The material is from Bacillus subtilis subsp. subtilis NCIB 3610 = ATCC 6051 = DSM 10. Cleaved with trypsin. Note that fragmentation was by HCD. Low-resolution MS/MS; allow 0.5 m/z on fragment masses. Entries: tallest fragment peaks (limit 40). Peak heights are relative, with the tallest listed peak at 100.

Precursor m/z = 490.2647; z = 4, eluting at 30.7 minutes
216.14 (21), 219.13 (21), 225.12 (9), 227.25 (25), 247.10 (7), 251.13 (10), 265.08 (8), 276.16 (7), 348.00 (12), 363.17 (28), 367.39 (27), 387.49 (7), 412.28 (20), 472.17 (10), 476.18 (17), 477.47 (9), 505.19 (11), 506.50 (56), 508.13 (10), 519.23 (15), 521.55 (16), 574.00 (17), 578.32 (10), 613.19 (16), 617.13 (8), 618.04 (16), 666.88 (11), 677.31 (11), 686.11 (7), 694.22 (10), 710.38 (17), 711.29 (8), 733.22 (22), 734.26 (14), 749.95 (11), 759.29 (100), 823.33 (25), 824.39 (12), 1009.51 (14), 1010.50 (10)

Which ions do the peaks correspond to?
ion	m/z
y2 +EK	276.16
y3 +S	363.17
y4 +I	476.18
y5 +H	613.19
y7 +PL	823.33
y9 +GE	1009.51
y9^2	505.19
y10^2 +H	574.00
y12^2 +VS	666.88
y13^2 +S	710.38
y14^2 +P	759.29
y14^3	506.50
b2 +IL	227.25
y14-H2O^2	749.95
y7^2 or y11^3	412.28
y7 isotope	824.39
y9 isotope	1010.50

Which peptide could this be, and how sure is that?
* ILTNPSVSHGEPLHISEK (high, 99%)

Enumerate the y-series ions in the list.
y2, y3, y4, y5, y7, y9, y10, y12, y13 and y14.

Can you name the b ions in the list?
b2.

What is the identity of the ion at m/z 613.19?
Assignment for m/z 613.19: y5, i.e. the last 5 residues (HISEK), charge 1+.